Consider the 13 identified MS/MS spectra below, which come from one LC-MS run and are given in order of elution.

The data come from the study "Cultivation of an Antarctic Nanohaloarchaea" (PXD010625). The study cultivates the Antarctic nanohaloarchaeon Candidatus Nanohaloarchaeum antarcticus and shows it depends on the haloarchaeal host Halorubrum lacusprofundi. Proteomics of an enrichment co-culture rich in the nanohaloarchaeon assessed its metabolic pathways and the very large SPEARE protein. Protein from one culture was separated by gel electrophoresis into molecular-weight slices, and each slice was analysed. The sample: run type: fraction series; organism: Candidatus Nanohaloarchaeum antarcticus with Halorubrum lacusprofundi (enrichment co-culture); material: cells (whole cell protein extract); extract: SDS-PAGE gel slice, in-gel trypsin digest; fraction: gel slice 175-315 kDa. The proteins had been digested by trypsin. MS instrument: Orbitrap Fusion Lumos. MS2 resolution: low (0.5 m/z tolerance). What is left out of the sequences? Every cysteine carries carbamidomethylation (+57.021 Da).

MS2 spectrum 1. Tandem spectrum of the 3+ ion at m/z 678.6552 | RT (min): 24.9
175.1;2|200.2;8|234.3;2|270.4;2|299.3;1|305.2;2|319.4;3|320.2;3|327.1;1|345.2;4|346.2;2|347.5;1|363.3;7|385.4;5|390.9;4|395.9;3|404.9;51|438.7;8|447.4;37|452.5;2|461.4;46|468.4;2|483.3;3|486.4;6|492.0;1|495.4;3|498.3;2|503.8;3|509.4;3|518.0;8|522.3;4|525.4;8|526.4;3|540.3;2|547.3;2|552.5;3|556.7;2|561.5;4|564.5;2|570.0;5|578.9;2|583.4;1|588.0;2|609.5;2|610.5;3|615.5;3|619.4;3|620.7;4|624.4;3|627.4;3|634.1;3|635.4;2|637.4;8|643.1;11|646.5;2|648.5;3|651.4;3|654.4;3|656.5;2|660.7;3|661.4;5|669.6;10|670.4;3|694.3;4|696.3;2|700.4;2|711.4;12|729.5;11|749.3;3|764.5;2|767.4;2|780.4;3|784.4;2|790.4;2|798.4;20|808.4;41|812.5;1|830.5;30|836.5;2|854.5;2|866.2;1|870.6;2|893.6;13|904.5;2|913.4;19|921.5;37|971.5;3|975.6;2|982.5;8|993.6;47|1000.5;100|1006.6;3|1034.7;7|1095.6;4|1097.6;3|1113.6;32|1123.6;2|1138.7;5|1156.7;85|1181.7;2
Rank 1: LRHDN[+0.9840]GNIISDSGEGYASK
Probability correct: 95%
Annotated peaks:
y3 305.2
y4 468.4
y5 525.4
y6 654.4
y7 711.4
y8 798.4
y9 913.4
y10 1000.5
y11 1113.6
b4 522.3
b5 637.4
b7 808.4
b7^2+ 404.9
b8 921.5
b8^2+ 461.4
b9 1034.7
b9^2+ 518.0
b10^2+ 561.5
y10-H2O 982.5
b7-H2O 790.4
a8 893.6
y5 isotope 526.4

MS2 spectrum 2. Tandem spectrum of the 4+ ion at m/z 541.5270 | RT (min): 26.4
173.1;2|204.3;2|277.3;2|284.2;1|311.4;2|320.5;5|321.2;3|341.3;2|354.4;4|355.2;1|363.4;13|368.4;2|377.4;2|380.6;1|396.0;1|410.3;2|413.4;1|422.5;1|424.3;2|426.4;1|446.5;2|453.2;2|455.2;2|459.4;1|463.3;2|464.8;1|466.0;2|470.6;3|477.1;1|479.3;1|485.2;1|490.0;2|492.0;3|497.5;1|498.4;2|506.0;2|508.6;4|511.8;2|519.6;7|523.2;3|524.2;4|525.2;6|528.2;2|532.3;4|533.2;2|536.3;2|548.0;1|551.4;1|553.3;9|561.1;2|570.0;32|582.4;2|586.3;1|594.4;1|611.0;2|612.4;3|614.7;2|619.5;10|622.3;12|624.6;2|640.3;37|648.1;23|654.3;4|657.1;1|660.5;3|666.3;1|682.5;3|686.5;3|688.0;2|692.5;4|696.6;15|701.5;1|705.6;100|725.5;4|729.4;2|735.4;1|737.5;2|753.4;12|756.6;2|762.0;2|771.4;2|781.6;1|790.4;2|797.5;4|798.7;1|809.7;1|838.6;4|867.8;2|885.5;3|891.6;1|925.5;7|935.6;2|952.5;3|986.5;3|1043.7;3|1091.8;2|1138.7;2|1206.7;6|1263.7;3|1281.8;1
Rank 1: SPRPDSLN[+0.9840]GVTQRVETGYGK as its M+1 isotope
Probability correct: 90%
Annotated peaks:
y5 525.2
y6 654.3
y10^2+ 570.0
y11^2+ 619.5
y12^2+ 648.1
y14^2+ 762.0
b3 341.3
b5 553.3
b5^2+ 277.3
b6 640.3
b9 925.5
b6-H2O 622.3
a6 612.4
b13-H2O^2+ or y13-H2O^2+ 696.6
y13^2+ or b13^2+ 705.6
y7 or b7 753.4

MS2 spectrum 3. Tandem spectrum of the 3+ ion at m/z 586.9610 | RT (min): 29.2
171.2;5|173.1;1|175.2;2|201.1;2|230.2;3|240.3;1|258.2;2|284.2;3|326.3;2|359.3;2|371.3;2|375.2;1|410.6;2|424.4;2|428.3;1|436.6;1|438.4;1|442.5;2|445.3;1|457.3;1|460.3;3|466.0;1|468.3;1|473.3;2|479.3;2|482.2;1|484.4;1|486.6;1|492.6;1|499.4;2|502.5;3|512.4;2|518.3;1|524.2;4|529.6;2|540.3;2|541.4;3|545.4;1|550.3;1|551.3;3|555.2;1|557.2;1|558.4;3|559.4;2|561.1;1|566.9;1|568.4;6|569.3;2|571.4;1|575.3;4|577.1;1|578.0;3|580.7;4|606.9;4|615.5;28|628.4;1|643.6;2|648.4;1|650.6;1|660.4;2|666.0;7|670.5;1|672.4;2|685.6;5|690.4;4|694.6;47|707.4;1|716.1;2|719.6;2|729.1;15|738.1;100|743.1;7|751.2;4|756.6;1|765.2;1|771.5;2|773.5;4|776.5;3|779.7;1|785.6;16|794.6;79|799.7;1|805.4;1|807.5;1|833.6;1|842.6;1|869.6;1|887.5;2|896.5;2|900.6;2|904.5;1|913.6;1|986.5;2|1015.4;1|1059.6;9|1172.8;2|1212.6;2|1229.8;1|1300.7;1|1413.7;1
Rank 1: GILSGTPEVVDDDRER as its M+1 isotope
Probability correct: 99%
Annotated peaks:
y3 460.3
y4 575.3
y5 690.4
y8^2+ 502.5
y10^2+ 615.5
y11^2+ 666.0
y12^2+ 694.6
y13^2+ 738.1
y14^2+ 794.6
b2 171.2
b3 284.2
b4 371.3
y7-NH3 887.5
y10-NH3 1212.6
y13-H2O^2+ 729.1
y14-H2O^2+ 785.6
parent-H2O^3+ 580.7

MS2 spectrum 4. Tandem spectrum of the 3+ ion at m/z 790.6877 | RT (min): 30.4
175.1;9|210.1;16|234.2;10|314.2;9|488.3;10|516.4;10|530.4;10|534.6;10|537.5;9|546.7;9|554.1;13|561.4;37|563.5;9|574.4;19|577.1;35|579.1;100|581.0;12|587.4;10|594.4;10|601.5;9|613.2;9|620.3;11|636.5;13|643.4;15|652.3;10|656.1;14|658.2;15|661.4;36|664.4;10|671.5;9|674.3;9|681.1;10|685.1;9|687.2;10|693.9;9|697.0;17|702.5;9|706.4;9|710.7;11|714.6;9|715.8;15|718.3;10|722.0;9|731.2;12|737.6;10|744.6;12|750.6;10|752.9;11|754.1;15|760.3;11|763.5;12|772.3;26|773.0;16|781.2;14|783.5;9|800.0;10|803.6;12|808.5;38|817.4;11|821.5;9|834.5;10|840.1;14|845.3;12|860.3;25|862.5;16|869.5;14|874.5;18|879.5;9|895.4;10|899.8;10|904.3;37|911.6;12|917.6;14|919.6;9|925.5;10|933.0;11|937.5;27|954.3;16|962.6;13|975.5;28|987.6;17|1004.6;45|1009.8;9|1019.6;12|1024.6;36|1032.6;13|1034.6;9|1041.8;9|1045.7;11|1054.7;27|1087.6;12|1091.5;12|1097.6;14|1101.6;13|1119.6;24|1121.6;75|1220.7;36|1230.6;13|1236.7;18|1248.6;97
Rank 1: NFALREEDGSEPSEFSGNMPR as its M+1 isotope
Probability correct: 99%
Annotated peaks:
y1 175.1
y5 574.4
y6 661.4
y7 808.5
y8 937.5
y9 1024.6
y10 1121.6
y10^2+ 561.4
y17^2+ 962.6
y19^2+ 1054.7
b8 975.5
b8^2+ 488.3
b9 1032.6
b10 1119.6
b11 1248.6
y6-H2O 643.4
b10-H2O 1101.6
b11-H2O 1230.6
a2 234.2

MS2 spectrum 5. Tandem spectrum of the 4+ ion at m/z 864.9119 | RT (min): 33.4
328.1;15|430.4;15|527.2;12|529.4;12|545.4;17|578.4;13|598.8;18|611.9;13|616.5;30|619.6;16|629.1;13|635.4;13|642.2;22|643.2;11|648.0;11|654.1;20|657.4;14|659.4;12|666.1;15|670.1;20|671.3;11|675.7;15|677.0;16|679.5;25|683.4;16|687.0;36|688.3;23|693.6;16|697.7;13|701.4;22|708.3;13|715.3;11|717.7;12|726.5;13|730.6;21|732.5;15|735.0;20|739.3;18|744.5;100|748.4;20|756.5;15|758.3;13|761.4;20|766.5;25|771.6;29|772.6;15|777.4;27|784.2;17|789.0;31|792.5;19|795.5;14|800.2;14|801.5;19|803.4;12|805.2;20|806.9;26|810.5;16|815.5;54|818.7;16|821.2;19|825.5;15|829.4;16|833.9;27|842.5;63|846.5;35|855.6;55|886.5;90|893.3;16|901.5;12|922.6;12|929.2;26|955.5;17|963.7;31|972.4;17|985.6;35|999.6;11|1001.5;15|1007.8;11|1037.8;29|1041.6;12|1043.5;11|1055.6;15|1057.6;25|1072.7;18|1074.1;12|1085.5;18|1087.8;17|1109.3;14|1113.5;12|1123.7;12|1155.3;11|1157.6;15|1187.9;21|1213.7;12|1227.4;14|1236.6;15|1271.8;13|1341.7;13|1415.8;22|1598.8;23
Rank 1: AQQIADTAGEREAAADEGAAAGDVDSVAAGAADIAAR as its M+1 isotope
Probability correct: 99%
Annotated peaks:
y4 430.4
y5 545.4
y6 616.5
y8 744.5
y9 815.5
y10 886.5
y11 985.6
y12 1072.7
y15^2+ 701.4
b13 1341.7
b16 1598.8
b20^2+ 963.7
b21^2+ 999.6
b23^2+ 1085.5
y12-NH3 1055.6

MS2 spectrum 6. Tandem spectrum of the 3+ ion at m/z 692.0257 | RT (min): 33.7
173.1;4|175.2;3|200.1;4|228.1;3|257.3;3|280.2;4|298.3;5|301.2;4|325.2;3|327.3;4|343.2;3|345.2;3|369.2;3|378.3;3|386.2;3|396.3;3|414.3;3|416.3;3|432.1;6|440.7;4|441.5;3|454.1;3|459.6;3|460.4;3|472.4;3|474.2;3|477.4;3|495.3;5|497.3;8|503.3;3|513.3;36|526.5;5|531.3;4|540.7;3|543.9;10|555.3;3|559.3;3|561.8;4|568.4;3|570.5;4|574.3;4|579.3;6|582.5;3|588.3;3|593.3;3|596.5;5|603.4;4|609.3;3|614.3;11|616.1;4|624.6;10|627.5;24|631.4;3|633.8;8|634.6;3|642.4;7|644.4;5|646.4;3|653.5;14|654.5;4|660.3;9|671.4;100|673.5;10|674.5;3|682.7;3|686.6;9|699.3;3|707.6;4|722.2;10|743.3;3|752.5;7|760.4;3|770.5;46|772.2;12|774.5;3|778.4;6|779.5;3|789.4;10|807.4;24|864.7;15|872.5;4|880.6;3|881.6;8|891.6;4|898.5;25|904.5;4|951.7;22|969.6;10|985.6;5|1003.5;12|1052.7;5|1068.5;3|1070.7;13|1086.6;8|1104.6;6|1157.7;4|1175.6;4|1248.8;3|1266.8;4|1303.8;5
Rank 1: ADGSTVEFPVTAQVGTPAAVR as its M+1 isotope
Probability correct: 99%
Annotated peaks:
y1 175.2
y3 345.2
y4 416.3
y5 513.3
y6 614.3
y7 671.4
y8 770.5
y9 898.5
y10 969.6
y11 1070.7
y13 1266.8
y13^2+ 633.8
y14^2+ 707.6
b6 531.3
b7 660.3
b8 807.4
b9 904.5
b10 1003.5
b11 1104.6
b12 1175.6
b13 1303.8
y5-H2O 495.3
y7-H2O 653.5
b8-H2O 789.4
b11-H2O 1086.6
b11-H2O^2+ 543.9
y15^2+ or b16-H2O^2+ 772.2
y7-H2O isotope 654.5

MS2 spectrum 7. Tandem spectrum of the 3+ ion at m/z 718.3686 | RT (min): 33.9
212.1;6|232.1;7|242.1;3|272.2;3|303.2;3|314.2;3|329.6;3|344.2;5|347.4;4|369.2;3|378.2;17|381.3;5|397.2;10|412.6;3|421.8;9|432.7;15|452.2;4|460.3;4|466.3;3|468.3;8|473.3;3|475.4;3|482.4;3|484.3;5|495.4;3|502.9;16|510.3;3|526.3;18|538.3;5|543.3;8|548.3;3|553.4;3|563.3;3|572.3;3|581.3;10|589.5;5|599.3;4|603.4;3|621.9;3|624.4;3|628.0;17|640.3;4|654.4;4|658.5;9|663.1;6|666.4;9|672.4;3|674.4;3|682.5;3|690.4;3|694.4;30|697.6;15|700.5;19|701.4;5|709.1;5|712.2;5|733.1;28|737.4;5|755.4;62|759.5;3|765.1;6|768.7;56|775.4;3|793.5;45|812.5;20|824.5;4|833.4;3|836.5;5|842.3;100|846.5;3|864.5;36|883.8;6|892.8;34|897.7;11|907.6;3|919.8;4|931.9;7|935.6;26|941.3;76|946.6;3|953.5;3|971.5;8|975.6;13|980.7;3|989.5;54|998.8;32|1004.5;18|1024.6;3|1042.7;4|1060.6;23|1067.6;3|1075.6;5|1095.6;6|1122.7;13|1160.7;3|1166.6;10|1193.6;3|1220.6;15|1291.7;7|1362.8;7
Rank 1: GVDPTFAASTLESTTTEIRR as its M+1 isotope
Probability correct: 99%
Annotated peaks:
y5 674.4
y6 775.4
y10^2+ 603.4
y12^2+ 697.6
y13^2+ 733.1
y14^2+ 768.7
y15^2+ 842.3
y16^2+ 892.8
y17^2+ 941.3
y17^3+ 628.0
y18^2+ 998.8
y18^3+ 666.4
b3 272.2
b4 369.2
b11 1060.6
b19^2+ 989.5
b5-H2O 452.2
b6-H2O 599.3

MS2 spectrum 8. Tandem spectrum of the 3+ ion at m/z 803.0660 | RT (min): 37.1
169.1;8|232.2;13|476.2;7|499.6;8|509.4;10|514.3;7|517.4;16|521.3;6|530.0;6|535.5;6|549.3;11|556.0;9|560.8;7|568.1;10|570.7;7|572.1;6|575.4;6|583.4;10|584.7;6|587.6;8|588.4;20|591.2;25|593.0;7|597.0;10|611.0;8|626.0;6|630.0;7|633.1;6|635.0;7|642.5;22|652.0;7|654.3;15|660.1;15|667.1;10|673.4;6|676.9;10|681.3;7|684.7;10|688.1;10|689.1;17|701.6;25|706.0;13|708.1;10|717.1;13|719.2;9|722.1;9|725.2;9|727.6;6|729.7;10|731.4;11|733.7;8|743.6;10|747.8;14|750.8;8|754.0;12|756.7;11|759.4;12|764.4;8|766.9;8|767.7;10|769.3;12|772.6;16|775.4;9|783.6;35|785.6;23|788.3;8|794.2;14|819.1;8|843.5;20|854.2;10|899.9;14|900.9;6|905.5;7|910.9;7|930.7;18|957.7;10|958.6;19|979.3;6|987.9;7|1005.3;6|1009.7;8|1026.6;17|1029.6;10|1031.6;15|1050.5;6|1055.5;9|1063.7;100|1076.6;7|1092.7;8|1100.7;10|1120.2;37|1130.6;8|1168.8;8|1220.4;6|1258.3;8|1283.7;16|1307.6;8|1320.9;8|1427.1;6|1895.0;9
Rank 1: APLPDDVRADAADAADAALAGLN[+0.9840]GR
Probability correct: 95%
Annotated peaks:
y2 232.2
y5 517.4
y6 588.4
y7 701.6
y8 772.6
y9 843.5
y10 958.6
y11 1029.6
y12 1100.7
y20^2+ 957.7
y22^2+ 1063.7
y23^2+ 1120.2
y24^2+ 1168.8
b2 169.1
b12^2+ 597.0
b13 1307.6
b13^2+ 654.3
b18^2+ 854.2
y14-H2O^2+ 635.0

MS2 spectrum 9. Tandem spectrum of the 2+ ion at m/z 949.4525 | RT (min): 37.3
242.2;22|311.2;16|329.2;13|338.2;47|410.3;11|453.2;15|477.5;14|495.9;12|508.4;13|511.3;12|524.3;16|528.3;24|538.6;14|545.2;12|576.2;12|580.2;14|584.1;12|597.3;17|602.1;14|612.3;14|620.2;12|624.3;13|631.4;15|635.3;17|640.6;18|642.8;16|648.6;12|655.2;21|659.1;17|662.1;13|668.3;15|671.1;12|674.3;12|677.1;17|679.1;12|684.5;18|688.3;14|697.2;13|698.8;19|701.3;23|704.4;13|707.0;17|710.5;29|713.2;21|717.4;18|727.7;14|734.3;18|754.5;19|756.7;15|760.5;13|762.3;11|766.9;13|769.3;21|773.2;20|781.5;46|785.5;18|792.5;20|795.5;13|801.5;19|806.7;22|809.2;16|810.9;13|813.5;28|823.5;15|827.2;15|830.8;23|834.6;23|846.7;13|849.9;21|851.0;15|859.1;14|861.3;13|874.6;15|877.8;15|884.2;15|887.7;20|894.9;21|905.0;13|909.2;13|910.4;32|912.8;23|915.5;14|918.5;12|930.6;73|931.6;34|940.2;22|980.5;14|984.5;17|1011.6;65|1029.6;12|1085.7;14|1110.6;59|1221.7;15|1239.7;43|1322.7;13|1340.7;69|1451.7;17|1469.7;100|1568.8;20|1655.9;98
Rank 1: LQSVETEVTEAWADYR as its M+1 isotope
Probability correct: 99%
Annotated peaks:
y2 338.2
y3 453.2
y4 524.3
y5 710.5
y6 781.5
y7 910.4
y8 1011.6
y9 1110.6
y10 1239.7
y11 1340.7
y11^2+ 671.1
y12 1469.7
y13 1568.8
y14 1655.9
b2 242.2
b3 329.2
y11-H2O 1322.7
b3-H2O 311.2
b4-H2O 410.3
parent-H2O^2+ 940.2

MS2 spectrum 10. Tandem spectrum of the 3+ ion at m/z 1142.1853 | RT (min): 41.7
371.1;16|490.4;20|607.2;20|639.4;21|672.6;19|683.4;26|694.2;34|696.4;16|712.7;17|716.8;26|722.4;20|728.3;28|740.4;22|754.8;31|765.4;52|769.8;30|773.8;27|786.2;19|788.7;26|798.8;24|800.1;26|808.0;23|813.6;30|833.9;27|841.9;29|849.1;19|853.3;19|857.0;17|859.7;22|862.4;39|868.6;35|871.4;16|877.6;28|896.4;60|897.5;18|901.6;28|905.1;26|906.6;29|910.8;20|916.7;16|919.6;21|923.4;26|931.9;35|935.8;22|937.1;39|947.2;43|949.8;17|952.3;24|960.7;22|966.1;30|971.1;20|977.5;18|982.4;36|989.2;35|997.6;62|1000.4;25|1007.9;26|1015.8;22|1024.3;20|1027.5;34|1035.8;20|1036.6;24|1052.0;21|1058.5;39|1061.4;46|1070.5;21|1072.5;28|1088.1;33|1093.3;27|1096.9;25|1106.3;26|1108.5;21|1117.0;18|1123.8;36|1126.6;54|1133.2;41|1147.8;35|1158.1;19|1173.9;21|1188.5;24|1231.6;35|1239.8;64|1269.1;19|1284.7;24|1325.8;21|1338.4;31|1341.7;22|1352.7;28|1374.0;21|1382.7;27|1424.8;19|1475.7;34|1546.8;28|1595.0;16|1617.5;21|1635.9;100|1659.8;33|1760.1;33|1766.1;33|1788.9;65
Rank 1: ARADGPDAFGGTDEDALEPDALLETMAGFGNSGR as its M+1 isotope
Probability correct: 99%
Annotated peaks:
y5 490.4
y7 694.2
y8 765.4
y9 896.4
y10 997.6
y11 1126.6
y12 1239.8
y13 1352.7
y14^2+ 712.7
y16 1635.9
b7 683.4
b9 901.6
b13 1231.6
b15 1475.7
b16 1546.8
b17 1659.8
b18 1788.9
b21^2+ 1036.6
b22^2+ 1093.3
y11-H2O 1108.5
y9 isotope 897.5

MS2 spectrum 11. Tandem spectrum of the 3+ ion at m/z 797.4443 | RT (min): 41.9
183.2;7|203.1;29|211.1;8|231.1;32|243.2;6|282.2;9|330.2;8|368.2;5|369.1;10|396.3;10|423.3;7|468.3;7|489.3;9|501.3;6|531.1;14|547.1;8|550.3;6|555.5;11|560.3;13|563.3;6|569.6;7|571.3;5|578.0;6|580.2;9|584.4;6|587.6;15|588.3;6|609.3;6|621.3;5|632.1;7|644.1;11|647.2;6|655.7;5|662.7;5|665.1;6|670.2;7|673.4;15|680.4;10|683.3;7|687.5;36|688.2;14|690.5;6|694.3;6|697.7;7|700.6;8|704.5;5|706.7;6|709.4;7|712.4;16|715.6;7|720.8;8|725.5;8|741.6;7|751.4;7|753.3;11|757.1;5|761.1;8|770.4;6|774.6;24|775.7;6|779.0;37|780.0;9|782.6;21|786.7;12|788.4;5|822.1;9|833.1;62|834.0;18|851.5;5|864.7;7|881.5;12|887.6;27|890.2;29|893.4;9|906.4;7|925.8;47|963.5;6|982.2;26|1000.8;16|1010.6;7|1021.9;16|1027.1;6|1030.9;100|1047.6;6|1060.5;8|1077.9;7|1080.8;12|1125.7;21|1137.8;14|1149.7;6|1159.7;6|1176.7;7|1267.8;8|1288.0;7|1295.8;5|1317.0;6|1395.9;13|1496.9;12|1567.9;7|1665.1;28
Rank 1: VMVPLANPATEEHLITLASAIAK as its M+1 isotope
Probability correct: 99%
Annotated peaks:
y5 489.3
y7 673.4
y8 774.6
y9 887.6
y10 1000.8
y11 1137.8
y11^2+ 569.6
y13 1395.9
y14 1496.9
y15 1567.9
y16 1665.1
y16^2+ 833.1
y17^2+ 890.2
y18^2+ 925.8
y19^2+ 982.2
y20^2+ 1030.9
y20^3+ 687.5
y21^3+ 720.8
b2 231.1
b3 330.2
b7 725.5
a2 203.1
y20-H2O^2+ or b20-NH3^2+ 1021.9
y8 isotope 775.7

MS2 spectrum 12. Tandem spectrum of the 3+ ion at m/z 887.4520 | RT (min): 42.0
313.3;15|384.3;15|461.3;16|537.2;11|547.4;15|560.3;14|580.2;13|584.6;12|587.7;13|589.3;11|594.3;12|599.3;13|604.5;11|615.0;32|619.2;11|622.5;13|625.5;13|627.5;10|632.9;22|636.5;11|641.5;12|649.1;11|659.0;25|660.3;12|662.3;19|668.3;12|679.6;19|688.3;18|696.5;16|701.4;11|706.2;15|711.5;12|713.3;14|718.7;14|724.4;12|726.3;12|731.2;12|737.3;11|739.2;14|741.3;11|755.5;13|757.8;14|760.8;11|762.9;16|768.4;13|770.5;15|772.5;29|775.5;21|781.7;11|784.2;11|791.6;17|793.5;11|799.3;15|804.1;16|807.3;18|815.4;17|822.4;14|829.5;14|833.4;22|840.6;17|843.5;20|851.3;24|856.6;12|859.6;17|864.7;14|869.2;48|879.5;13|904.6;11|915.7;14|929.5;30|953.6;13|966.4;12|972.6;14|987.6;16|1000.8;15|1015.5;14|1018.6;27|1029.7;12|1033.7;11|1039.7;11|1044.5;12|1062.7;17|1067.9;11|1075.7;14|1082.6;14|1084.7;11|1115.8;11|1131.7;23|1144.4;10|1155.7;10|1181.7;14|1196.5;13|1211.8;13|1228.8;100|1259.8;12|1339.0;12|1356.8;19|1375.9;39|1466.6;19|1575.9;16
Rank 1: NVVALGAACEVAEFPIENLDSALEK as its M+1 isotope
Probability correct: 99%
Annotated peaks:
y5 547.4
y7 775.5
y9 1018.6
y10 1131.7
y11 1228.8
y11^2+ 615.0
y12 1375.9
y14 1575.9
b3 313.3
b4 384.3
b7 625.5
b8 696.5
b9 856.6
b11 1084.7
b12 1155.7

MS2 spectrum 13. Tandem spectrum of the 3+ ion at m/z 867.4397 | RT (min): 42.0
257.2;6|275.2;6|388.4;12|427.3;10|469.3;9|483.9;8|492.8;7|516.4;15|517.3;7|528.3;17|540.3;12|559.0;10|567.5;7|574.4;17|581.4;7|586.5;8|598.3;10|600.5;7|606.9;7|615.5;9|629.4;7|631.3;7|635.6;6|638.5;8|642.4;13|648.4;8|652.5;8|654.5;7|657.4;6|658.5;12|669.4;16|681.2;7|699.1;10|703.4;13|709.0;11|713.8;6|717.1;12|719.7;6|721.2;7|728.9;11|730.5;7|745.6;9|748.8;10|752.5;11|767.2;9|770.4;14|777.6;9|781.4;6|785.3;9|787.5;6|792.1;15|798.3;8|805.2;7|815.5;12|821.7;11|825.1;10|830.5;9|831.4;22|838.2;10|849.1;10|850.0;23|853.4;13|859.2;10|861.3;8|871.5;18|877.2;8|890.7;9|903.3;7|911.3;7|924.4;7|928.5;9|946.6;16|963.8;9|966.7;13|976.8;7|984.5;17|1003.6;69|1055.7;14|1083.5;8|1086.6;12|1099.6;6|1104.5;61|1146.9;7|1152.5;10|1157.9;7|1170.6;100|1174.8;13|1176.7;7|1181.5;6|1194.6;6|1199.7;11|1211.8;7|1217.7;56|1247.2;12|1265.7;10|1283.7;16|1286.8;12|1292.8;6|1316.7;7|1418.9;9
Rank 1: APEEIETTLADLVLTGDQEGEIQK as its M+1 isotope
Probability correct: 99%
Annotated peaks:
y2 275.2
y3 388.4
y5 574.4
y6 703.4
y7 831.4
y8 946.6
y9 1003.6
y10 1104.5
y11 1217.7
y12 1316.7
b4 427.3
b5 540.3
b6 669.4
b7 770.4
b8 871.5
b9 984.5
b10 1055.7
b11 1170.6
b12 1283.7
b12^2+ 642.4
y2-H2O 257.2
y8-H2O 928.5
y10-H2O 1086.6
y11-H2O 1199.7
b7-H2O 752.5
b8-H2O 853.4
parent-H2O^3+ 861.3